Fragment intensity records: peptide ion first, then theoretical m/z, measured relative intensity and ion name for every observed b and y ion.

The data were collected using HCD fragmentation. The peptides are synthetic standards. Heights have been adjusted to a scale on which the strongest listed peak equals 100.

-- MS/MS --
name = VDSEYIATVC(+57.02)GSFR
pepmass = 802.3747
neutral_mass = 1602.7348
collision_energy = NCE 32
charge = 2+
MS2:
* m/z 175.119 (35.9) (y1)
* m/z 215.103 (32.9) (b2)
* m/z 302.135 (20.9) (b3)
* m/z 322.187 (3.7) (y2)
* m/z 409.219 (2.6) (y3)
* m/z 431.177 (16.0) (b4)
* m/z 466.241 (11.2) (y4)
* m/z 587.290 (2.6) (y10^2)
* m/z 594.241 (12.6) (b5)
* m/z 626.271 (27.9) (y5)
* m/z 695.327 (3.3) (y12^2)
* m/z 707.325 (0.7) (b6)
* m/z 725.340 (18.6) (y6)
* m/z 778.362 (2.0) (b7)
* m/z 826.388 (40.9) (y7)
* m/z 879.409 (6.2) (b8)
* m/z 897.425 (100.0) (y8)
* m/z 1010.509 (51.2) (y9)
* m/z 1173.572 (26.9) (y10)
* m/z 1302.615 (2.9) (y11)
* m/z 1389.647 (5.0) (y12)

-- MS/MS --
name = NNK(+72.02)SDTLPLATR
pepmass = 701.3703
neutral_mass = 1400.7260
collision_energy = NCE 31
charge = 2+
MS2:
* m/z 175.119 (42.2) (y1)
* m/z 229.093 (15.5) (b2)
* m/z 276.167 (13.6) (y2)
* m/z 347.204 (11.0) (y3)
* m/z 429.209 (40.0) (b3)
* m/z 460.288 (2.8) (y4)
* m/z 487.269 (1.4) (y9^2)
* m/z 516.241 (1.6) (b4)
* m/z 528.272 (2.9) (b9^2)
* m/z 557.341 (100.0) (y5)
* m/z 563.791 (1.1) (b10^2)
* m/z 587.327 (3.1) (y10^2)
* m/z 631.268 (0.6) (b5)
* m/z 670.425 (23.4) (y6)
* m/z 732.316 (7.9) (b6)
* m/z 771.472 (29.1) (y7)
* m/z 845.400 (4.2) (b7)
* m/z 886.499 (36.5) (y8)
* m/z 942.453 (1.9) (b8)
* m/z 973.531 (88.3) (y9)
* m/z 1173.647 (16.2) (y10)

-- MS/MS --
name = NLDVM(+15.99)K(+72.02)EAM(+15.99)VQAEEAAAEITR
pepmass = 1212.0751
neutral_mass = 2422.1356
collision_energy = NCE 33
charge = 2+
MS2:
* m/z 175.119 (52.2) (y1)
* m/z 228.134 (59.9) (b2)
* m/z 343.161 (48.4) (b3)
* m/z 389.251 (26.6) (y3)
* m/z 442.230 (23.1) (b4)
* m/z 589.330 (29.4) (y5)
* m/z 660.367 (66.1) (y6)
* m/z 731.405 (45.5) (y7)
* m/z 860.447 (48.0) (y8)
* m/z 989.461 (45.5) (b8)
* m/z 989.490 (45.5) (y9)
* m/z 1060.527 (100.0) (y10)
* m/z 1188.585 (90.3) (y11)
* m/z 1287.654 (55.7) (y12)
* m/z 1834.885 (25.2) (y16)

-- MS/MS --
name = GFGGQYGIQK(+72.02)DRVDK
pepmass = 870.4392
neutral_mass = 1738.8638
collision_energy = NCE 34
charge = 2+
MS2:
* m/z 147.113 (19.7) (y1)
* m/z 205.097 (16.9) (b2)
* m/z 262.119 (9.0) (b3)
* m/z 262.140 (10.3) (y2)
* m/z 319.140 (9.2) (b4)
* m/z 361.208 (3.9) (y3)
* m/z 447.199 (6.7) (b5)
* m/z 480.759 (2.7) (y7^2)
* m/z 517.309 (19.9) (y4)
* m/z 632.336 (13.3) (y5)
* m/z 647.344 (10.7) (y10^2)
* m/z 667.283 (6.5) (b7)
* m/z 711.373 (2.8) (y11^2)
* m/z 739.873 (7.2) (b13^2)
* m/z 739.884 (7.2) (y12^2)
* m/z 768.394 (12.6) (y13^2)
* m/z 780.367 (2.7) (b8)
* m/z 797.386 (5.0) (b14^2)
* m/z 832.452 (26.7) (y6)
* m/z 960.511 (50.8) (y7)
* m/z 1073.595 (17.3) (y8)
* m/z 1130.616 (100.0) (y9)
* m/z 1293.680 (64.9) (y10)
* m/z 1379.670 (3.3) (b12)
* m/z 1421.738 (5.6) (y11)
* m/z 1478.739 (4.7) (b13)
* m/z 1478.760 (4.7) (y12)
* m/z 1535.781 (10.9) (y13)
* m/z 1593.766 (4.1) (b14)

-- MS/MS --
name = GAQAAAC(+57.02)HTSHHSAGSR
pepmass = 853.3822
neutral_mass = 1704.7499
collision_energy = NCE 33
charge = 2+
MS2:
* m/z 175.119 (10.2) (y1)
* m/z 257.124 (58.2) (b3)
* m/z 328.162 (100.0) (b4)
* m/z 399.199 (52.2) (b5)

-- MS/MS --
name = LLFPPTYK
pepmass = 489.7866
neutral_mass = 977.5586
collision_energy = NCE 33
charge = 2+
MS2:
* m/z 147.113 (8.4) (y1)
* m/z 227.175 (45.1) (b2)
* m/z 303.168 (13.8) (y5^2)
* m/z 310.176 (9.9) (y2)
* m/z 376.703 (3.5) (y6^2)
* m/z 411.224 (6.3) (y3)
* m/z 508.277 (34.1) (y4)
* m/z 605.329 (100.0) (y5)
* m/z 752.398 (36.2) (y6)
* m/z 865.482 (2.7) (y7)

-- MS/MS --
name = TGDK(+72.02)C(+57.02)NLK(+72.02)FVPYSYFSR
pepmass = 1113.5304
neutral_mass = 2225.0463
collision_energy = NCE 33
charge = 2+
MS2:
* m/z 175.119 (26.1) (y1)
* m/z 262.151 (4.1) (y2)
* m/z 274.103 (3.8) (b3)
* m/z 409.219 (7.2) (y3)
* m/z 474.219 (9.3) (b4)
* m/z 659.315 (6.8) (y5)
* m/z 919.431 (100.0) (y7)
* m/z 1018.499 (24.9) (y8)
* m/z 1165.568 (45.8) (y9)
* m/z 1365.684 (32.8) (y10)
* m/z 1478.768 (9.3) (y11)
* m/z 1592.811 (10.6) (y12)

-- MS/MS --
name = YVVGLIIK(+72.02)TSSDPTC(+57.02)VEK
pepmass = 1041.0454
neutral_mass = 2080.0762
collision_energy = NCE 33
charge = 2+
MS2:
* m/z 147.113 (17.4) (y1)
* m/z 263.139 (100.0) (b2)
* m/z 276.155 (24.4) (y2)
* m/z 362.207 (23.6) (b3)
* m/z 375.224 (13.4) (y3)
* m/z 419.229 (46.6) (b4)
* m/z 532.313 (85.3) (b5)
* m/z 645.397 (33.0) (b6)

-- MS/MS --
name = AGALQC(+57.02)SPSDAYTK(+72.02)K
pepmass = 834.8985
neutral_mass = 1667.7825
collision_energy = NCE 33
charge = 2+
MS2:
* m/z 129.066 (14.0) (b2)
* m/z 147.113 (12.7) (y1)
* m/z 200.103 (93.7) (b3)
* m/z 313.187 (41.1) (b4)
* m/z 347.229 (36.3) (y2)
* m/z 441.246 (17.0) (b5)
* m/z 448.277 (38.6) (y3)
* m/z 611.340 (25.4) (y4)
* m/z 682.377 (30.6) (y5)
* m/z 797.404 (8.0) (y6)
* m/z 884.436 (13.1) (y7)
* m/z 981.489 (100.0) (y8)
* m/z 1068.521 (55.8) (y9)

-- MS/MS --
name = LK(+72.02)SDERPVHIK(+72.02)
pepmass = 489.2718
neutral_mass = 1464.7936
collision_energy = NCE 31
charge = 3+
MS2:
* m/z 110.071 (100.0) (y1^2)
* m/z 201.123 (10.4) (b3^2)
* m/z 219.134 (56.1) (y1)
* m/z 235.142 (0.8) (y3^2)
* m/z 314.207 (24.4) (b2)
* m/z 332.218 (57.1) (y2)
* m/z 401.239 (9.4) (b3)
* m/z 449.735 (3.9) (b7^2)
* m/z 469.277 (9.0) (y3)
* m/z 475.775 (64.8) (y7^2)
* m/z 516.266 (8.9) (b4)
* m/z 533.288 (5.6) (y8^2)
* m/z 567.799 (13.1) (b9^2)
* m/z 576.804 (70.8) (y9^2)
* m/z 624.341 (1.0) (b10^2)
* m/z 645.309 (1.5) (b5)
* m/z 665.398 (9.6) (y5)
* m/z 676.862 (61.3) (y10^2)
* m/z 801.410 (1.2) (b6)
* m/z 950.542 (1.7) (y7)
* m/z 997.531 (12.9) (b8)
* m/z 1065.569 (0.6) (y8)
* m/z 1134.590 (1.5) (b9)
* m/z 1152.601 (1.6) (y9)

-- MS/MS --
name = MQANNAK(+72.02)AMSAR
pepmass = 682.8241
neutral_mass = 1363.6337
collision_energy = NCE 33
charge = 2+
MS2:
* m/z 175.119 (9.0) (y1)
* m/z 246.156 (5.0) (y2)
* m/z 260.106 (42.0) (b2)
* m/z 331.143 (13.2) (b3)
* m/z 333.188 (15.7) (y3)
* m/z 368.195 (1.0) (y6^2)
* m/z 403.713 (0.5) (y7^2)
* m/z 445.186 (1.8) (b4)
* m/z 460.735 (0.7) (y8^2)
* m/z 464.229 (17.7) (y4)
* m/z 517.756 (0.3) (y9^2)
* m/z 535.266 (39.7) (y5)
* m/z 553.275 (1.0) (y10^2)
* m/z 559.229 (1.4) (b5)
* m/z 617.304 (0.3) (y11^2)
* m/z 630.266 (1.8) (b6)
* m/z 735.382 (39.9) (y6)
* m/z 806.419 (31.2) (y7)
* m/z 830.383 (0.5) (b7)
* m/z 920.462 (28.8) (y8)
* m/z 1034.505 (43.1) (y9)
* m/z 1105.542 (100.0) (y10)
* m/z 1233.600 (5.3) (y11)

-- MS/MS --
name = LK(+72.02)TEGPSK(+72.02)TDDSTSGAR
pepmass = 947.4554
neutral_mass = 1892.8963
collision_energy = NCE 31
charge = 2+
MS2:
* m/z 175.119 (24.5) (y1)
* m/z 246.156 (1.4) (y2)
* m/z 303.178 (13.7) (y3)
* m/z 314.207 (100.0) (b2)
* m/z 390.210 (6.9) (y4)
* m/z 415.255 (44.3) (b3)
* m/z 491.257 (1.3) (y5)
* m/z 544.298 (5.7) (b4)
* m/z 555.257 (3.4) (y10^2)
* m/z 578.289 (48.6) (y6)
* m/z 601.319 (20.0) (b5)
* m/z 647.299 (27.8) (y12^2)
* m/z 675.810 (26.1) (y13^2)
* m/z 693.316 (19.9) (y7)
* m/z 698.372 (0.9) (b6)
* m/z 702.330 (0.6) (b12^2)
* m/z 785.404 (2.4) (b7)
* m/z 790.855 (18.2) (y15^2)
* m/z 808.343 (40.7) (y8)
* m/z 909.391 (62.1) (y9)
* m/z 1086.568 (1.1) (b9)
* m/z 1109.507 (14.0) (y10)
* m/z 1196.539 (5.3) (y11)
* m/z 1293.592 (57.2) (y12)
* m/z 1350.613 (51.3) (y13)
* m/z 1479.656 (28.1) (y14)
* m/z 1580.703 (63.7) (y15)

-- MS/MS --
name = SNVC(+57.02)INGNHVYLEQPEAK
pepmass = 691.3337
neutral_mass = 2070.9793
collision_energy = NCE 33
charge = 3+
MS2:
* m/z 147.113 (16.9) (y1)
* m/z 202.082 (100.0) (b2)
* m/z 218.150 (25.4) (y2)
* m/z 301.151 (30.5) (b3)
* m/z 347.193 (2.2) (y3)
* m/z 351.177 (0.9) (y6^2)
* m/z 444.245 (62.5) (y4)
* m/z 461.181 (2.1) (b4)
* m/z 572.304 (9.5) (y5)
* m/z 607.314 (6.2) (y10^2)
* m/z 664.336 (1.8) (y11^2)
* m/z 692.846 (3.8) (y12^2)
* m/z 701.346 (10.3) (y6)
* m/z 749.868 (21.7) (y13^2)
* m/z 806.410 (19.7) (y14^2)
* m/z 814.430 (14.2) (y7)
* m/z 886.425 (28.1) (y15^2)
* m/z 935.959 (13.7) (y16^2)
* m/z 977.494 (41.7) (y8)
* m/z 1076.562 (20.3) (y9)
* m/z 1213.621 (8.3) (y10)
* m/z 1384.686 (3.8) (y12)
* m/z 1498.729 (3.6) (y13)
* m/z 1500.690 (1.2) (b13)

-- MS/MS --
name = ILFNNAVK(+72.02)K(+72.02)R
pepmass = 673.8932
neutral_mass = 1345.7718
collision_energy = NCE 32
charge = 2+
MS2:
* m/z 175.119 (29.3) (y1)
* m/z 227.175 (43.8) (b2)
* m/z 374.244 (3.9) (b3)
* m/z 375.235 (25.8) (y2)
* m/z 430.253 (6.8) (y6^2)
* m/z 488.287 (2.0) (b4)
* m/z 560.809 (2.8) (y8^2)
* m/z 575.351 (47.8) (y3)
* m/z 602.330 (7.4) (b5)
* m/z 673.367 (100.0) (b6)
* m/z 745.457 (42.1) (y5)
* m/z 772.435 (1.0) (b7)
* m/z 859.500 (39.1) (y6)
* m/z 973.543 (37.4) (y7)
* m/z 1120.611 (79.5) (y8)
* m/z 1233.695 (6.8) (y9)